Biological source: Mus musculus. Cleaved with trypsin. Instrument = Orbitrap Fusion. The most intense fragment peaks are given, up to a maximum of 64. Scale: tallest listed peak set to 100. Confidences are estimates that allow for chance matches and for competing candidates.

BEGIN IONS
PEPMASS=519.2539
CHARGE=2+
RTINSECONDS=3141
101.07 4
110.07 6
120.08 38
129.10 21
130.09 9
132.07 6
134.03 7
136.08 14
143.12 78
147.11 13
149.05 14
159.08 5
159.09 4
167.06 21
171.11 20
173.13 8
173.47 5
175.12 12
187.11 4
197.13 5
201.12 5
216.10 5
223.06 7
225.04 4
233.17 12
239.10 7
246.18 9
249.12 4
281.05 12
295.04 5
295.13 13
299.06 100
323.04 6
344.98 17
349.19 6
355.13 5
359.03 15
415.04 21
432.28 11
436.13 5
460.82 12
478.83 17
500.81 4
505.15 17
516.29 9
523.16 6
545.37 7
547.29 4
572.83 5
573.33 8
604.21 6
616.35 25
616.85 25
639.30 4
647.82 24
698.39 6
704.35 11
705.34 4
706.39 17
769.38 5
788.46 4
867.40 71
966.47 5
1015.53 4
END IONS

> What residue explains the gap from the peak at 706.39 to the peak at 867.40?
The observed gap, 161.01, agrees with the residue mass of cysteine (C) with carboxymethylation, 161.01.

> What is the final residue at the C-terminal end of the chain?
Lysine (K)

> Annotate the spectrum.
  143.12 a2
  867.40 y7
  129.10 y1-H2O
  171.11 b2
  706.39 y6
  147.11 y1
  432.28 y4
  130.09 y1-NH3
  246.18 y2
  545.37 y5
  523.16 C[Carboxymethyl]C[Carboxymethyl]LS internal
  966.47 y8
  436.13 C[Carboxymethyl]C[Carboxymethyl]L internal

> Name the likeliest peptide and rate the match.
AVC[Carboxymethyl]C[Carboxymethyl]LSVVK [0.99]

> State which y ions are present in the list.
y1, y2, y4, y5, y6, y7 and y8.

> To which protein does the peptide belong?
THUMP domain-containing protein 1 (Thumpd1, Q99J36), residues 246 to 254.